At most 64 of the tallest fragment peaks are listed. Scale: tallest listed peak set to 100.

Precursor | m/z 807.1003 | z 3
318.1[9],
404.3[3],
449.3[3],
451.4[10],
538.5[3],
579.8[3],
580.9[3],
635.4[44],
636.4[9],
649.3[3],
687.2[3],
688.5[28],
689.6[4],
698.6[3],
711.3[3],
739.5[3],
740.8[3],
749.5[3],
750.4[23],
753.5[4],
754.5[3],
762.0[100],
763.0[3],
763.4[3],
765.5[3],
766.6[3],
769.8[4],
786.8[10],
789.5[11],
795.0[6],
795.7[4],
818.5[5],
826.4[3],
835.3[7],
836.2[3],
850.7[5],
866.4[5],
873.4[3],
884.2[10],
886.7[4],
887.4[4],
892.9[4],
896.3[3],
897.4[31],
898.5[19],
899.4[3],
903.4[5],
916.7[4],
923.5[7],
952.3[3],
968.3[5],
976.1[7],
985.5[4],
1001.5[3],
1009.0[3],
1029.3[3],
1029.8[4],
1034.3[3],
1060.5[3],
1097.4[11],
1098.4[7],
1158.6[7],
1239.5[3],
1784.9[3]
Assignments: 318.1 [y3++]; 404.3 [b1]; 449.3 [y5++]; 451.4 [y1]; 538.5 [y2]; 579.8 [b8++]; 635.4 [y3]; 636.4 [y3 isotope]; 688.5 [b4]; 689.6 [b4 isotope]; 750.4 [y4]; 826.4 [b12-H2O++]; 866.4 [y12++]; 884.2 [b13-H2O++]; 892.9 [b13++]; 897.4 [y5]; 976.1 [b15-H2O++]; 1029.8 [b7]; 1060.5 [y6]; 1158.6 [b8]; 1784.9 [b13]
Top candidate: (tmtpro)-VNGLPIMESNYFDPSK(tmtpro) (firm)
Chemical formula: C97[13C]14H173N21[15N]4O32S
Calculated mass: 2418.2750 Da
Precursor mass error: +1.7 ppm
Explained intensity: 42%
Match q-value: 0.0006
Measured neutral mass: 2418.279 Da
Cleavage: one end was not made by the enzyme

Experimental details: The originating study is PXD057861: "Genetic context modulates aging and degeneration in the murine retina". Biological source: Mus musculus. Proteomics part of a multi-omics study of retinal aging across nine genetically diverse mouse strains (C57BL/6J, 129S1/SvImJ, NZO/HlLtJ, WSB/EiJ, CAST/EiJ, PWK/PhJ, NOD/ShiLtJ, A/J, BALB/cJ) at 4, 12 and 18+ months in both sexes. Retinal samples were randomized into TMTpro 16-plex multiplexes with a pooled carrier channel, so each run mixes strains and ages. Sample details: material: retina; mixed conditions: nine mouse strains at 4, 12 and 18 months, both sexes, plus pooled carrier channel. Protein digestion was performed with trypsin. The fragmentation method was CID, and the measurements were made on Orbitrap Eclipse. Fragment m/z values are accurate only to about 0.5.